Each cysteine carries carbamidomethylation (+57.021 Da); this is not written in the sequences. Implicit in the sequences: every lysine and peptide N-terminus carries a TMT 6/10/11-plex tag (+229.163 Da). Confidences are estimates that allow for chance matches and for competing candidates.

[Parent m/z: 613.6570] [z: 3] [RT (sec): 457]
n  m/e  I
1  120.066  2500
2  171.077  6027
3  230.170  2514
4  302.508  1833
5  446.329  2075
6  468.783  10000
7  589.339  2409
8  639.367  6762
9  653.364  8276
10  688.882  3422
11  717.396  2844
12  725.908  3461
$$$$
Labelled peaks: {"y1 +T": 120.066, "b4^2": 468.783, "b7^2 +PSG": 589.339, "b8^2 +Q": 653.364, "b9^2 +A": 688.882, "b10^2 +G": 717.396, "tag ion": 230.170}
Sequence: GEYKPSGQAGQAST
How sure: 0.90
Molecular formula: C73[13C]8H129N19[15N]2O27; Calculated mass: 1837.9576 Da; Explained intensity: 61%; Cleavages seen: 6 of 13; Protein match: Fructose-bisphosphate aldolase B (aldob, Q8JH71); Residues: 341-354

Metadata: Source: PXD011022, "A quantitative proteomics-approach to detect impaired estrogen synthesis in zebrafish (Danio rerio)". The sample was obtained from Danio rerio. Sample details: material: liver; time: 21 days exposure. Digest: trypsin. Spectrometer: Q Exactive.